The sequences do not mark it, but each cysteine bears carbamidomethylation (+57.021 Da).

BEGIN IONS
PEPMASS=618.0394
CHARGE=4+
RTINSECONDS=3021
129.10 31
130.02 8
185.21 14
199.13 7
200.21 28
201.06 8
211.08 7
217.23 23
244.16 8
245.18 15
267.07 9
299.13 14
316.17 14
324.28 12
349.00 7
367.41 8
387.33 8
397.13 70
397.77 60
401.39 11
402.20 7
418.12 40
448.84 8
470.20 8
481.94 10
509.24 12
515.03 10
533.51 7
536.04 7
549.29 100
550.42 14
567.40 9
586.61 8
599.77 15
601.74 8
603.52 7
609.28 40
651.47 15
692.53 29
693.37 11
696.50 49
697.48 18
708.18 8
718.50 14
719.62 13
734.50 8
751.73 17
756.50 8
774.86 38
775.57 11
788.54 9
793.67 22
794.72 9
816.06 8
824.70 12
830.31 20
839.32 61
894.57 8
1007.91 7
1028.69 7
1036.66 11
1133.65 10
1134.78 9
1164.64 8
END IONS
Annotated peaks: [(549.29, "y4"), (397.13, "y6++"), (839.32, "b15++"), (696.50, "y5"), (418.12, "y3"), (774.86, "b14++"), (200.21, "b2"), (697.48, "y5 M+1"), (550.42, "y4 M+1"), (299.13, "b3"), (1133.65, "b10"), (567.40, "b10++"), (1134.78, "b10 M+1"), (349.00, "y5++")]
Candidates:
  AKVTIEDGYRPSDDEPFMNER (90%)
Modifications: none
Chemical formula: C105H161N29O38S
Calculated monoisotopic mass: 2468.1278 Da
Mass error: +0.3 ppm
Share of listed intensity explained: 42%
Cleavages seen: 8 of 20
Stretches of unproven order: A1-K2, T4-R10, P11-D14, N19-R21

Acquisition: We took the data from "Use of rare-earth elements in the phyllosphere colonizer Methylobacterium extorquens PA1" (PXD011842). Sample organism: Methylorubrum extorquens PA1. Conditions of this sample: strain: PA1; material: bacterial cells. Proteins were cut into peptides with trypsin. Note that the data were acquired on Orbitrap Fusion with HCD fragmentation. Low-resolution MS/MS; allow 0.5 m/z on fragment masses.